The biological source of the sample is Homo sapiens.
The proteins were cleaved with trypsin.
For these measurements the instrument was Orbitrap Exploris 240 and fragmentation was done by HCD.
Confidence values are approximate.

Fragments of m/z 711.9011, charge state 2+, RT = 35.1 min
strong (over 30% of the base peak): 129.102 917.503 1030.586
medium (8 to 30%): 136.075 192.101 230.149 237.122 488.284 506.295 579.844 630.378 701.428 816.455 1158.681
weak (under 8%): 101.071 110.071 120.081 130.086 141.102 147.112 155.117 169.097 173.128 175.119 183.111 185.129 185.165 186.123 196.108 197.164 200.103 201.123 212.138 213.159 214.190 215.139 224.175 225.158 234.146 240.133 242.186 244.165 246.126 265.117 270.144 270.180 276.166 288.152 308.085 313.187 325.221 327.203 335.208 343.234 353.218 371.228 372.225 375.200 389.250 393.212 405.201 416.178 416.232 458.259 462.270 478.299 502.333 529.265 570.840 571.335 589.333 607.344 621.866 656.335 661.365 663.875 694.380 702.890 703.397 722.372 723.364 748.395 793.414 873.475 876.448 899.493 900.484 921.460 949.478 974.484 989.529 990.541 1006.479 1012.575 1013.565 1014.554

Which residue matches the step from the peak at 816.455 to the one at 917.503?
For a gap of 101.048, the match is threonine (T), with residue mass 101.048.

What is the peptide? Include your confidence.
YTKLTDAQILTR, 99%

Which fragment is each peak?
| m/z | ion |
|---|---|
| 175.119 | y1 |
| 276.166 | y2 |
| 389.250 | y3 |
| 502.333 | y4 |
| 701.428 | y6 |
| 816.455 | y7 |
| 917.503 | y8 |
| 1030.586 | y9 |
| 1158.681 | y10 |
| 579.844 | y10²⁺ |
| 265.117 | b2 |
| 393.212 | b3 |
| 506.295 | b4 |
| 607.344 | b5 |
| 722.372 | b6 |
| 793.414 | b7 |
| 921.460 | b8 |
| 372.225 | y3-NH3 |
| 899.493 | y8-H2O |
| 900.484 | y8-NH3 |
| 1012.575 | y9-H2O |
| 1013.565 | y9-NH3 |
| 570.840 | y10-H2O²⁺ |
| 571.335 | y10-NH3²⁺ |
| 375.200 | b3-H2O |
| 488.284 | b4-H2O |
| 589.333 | b5-H2O |
| 237.122 | a2 |
| 478.299 | a4 |
| 694.380 | a6 |
| 702.890 | p-H2O²⁺ |
| 200.103 | int(AQ) |
| 212.138 | int(TK-H2O) |
| 214.190 | int(KL-CO) |
| 215.139 | int(LT) |
| 230.149 | int(TK) |
| 242.186 | int(KL) |
| 313.187 | int(AQI) |
| 325.221 | int(TKL-H2O) |
| 343.234 | int(TKL) |
| 416.178 | int(TDAQ) |
| 458.259 | int(KLTD) |
| 101.071 | Imm-Q |
| 136.075 | Imm-Y |
| 703.397 | p-H2O²⁺ M+1 |